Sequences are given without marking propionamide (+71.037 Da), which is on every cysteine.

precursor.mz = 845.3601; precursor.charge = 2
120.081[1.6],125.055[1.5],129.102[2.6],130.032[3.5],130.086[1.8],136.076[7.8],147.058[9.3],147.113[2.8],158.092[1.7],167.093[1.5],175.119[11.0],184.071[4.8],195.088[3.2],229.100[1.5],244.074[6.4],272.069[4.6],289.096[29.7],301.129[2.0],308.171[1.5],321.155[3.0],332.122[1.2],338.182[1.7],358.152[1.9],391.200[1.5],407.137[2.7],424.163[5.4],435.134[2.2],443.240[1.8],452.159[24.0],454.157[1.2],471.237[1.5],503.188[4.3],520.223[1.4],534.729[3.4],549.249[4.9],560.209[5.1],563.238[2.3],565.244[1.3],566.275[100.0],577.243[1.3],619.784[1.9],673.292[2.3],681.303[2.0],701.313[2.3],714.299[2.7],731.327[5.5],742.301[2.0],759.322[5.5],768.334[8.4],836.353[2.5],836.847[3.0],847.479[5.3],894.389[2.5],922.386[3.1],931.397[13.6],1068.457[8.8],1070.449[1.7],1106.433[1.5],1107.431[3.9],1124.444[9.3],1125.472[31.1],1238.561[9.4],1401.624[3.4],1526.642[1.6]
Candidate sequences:
1. CNYLGHYSDPMYR	99%
PTMs: only the fixed ones; Theoretical neutral mass: 1688.7075 Da; Explained intensity: 86%; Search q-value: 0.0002; Protein: Thrombospondin-1 (THBS1, P07996); Protein positions: 663-675; Precursor neutral mass: 1688.706 Da; Order not fixed by the main ion series: C1-N2, P10-M11
Ion assignments: 175.119 (y1); 338.182 (y2); 566.275 (y4); 681.303 (y5); 768.334 (y6); 931.397 (y7); 1068.457 (y8); 534.729 (y8^2); 1125.472 (y9); 563.238 (y9^2); 1238.561 (y10); 619.784 (y10^2); 1401.624 (y11); 701.313 (y11^2); 289.096 (b2); 452.159 (b3); 565.244 (b4); 759.322 (b6); 922.386 (b7); 1124.444 (b9); 158.092 (y1-NH3); 321.155 (y2-NH3); 549.249 (y4-NH3); 272.069 (b2-NH3); 435.134 (b3-NH3); 742.301 (b6-NH3); 1106.433 (b9-H2O); 147.058 (a1); 424.163 (a3); 731.327 (a6); 894.389 (a7); 836.353 (precursor-H2O^2); 836.847 (precursor-NH3^2); 167.093 (int(GH-CO)); 195.088 (int(GH)); 229.100 (int(PM)); 301.129 (int(HY)); 308.171 (int(LGH)); 358.152 (int(GHY)); 391.200 (int(NYL)); 471.237 (int(YLGH)); 503.188 (int(HYSD)); 136.076 (Y immonium)

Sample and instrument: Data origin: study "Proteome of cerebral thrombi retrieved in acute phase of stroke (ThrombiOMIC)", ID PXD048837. Taxon: Homo sapiens. Experimental condition: material: cerebral thrombus; clinical group: acute ischemic stroke with large vessel occlusion; treatment: mechanical thrombectomy; extract: gel portion 130-40 kDa, in-gel tryptic digest. The protease used was trypsin. Instrument: Q Exactive; fragmentation: HCD.